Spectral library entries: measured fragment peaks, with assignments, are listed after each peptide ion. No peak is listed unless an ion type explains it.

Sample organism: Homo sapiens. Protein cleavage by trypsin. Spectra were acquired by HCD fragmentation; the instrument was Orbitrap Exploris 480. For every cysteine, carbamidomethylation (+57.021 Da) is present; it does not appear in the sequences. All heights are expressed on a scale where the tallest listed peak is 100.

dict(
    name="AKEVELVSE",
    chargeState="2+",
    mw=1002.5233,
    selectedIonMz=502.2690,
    mzs=[130.051, 148.061, 200.141, 217.081, 235.093, 329.183, 358.164, 428.252, 471.250, 557.295, 670.376, 769.450],
    intensities=[11, 51, 9, 22, 100, 10, 7, 7, 6, 8, 26, 8],
    ion=["y1-H2O", "y1", "b2", "y2-H2O", "y2", "b3", "internal EVE", "b4", "internal EVEL", "b5", "b6", "b7"]
)
Estimated confidence: firm, 99%

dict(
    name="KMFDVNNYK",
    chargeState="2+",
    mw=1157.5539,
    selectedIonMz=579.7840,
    mzs=[129.103, 130.087, 136.076, 147.114, 310.179, 735.346, 752.359, 899.427, 1030.477],
    intensities=[100, 17, 37, 14, 12, 15, 16, 29, 37],
    ion=["y1-H2O", "y1-NH3", "imm(Y)", "y1", "y2", "b6", "y6", "y7", "y8"]
)
Estimated confidence: firm, 99%

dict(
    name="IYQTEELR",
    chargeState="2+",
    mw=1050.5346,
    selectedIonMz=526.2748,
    mzs=[136.076, 175.120, 249.161, 277.157, 288.204, 292.131, 379.198, 417.249, 546.287, 647.340, 757.388, 758.378, 775.396, 938.456],
    intensities=[97, 39, 59, 13, 35, 12, 16, 12, 19, 75, 36, 31, 100, 47],
    ion=["imm(Y)", "y1", "a2", "b2", "y2", "internal YQ", "y6-H2O²⁺", "y3", "y4", "y5", "y6-H2O", "y6-NH3", "y6", "y7"]
)
Estimated confidence: firm, 99%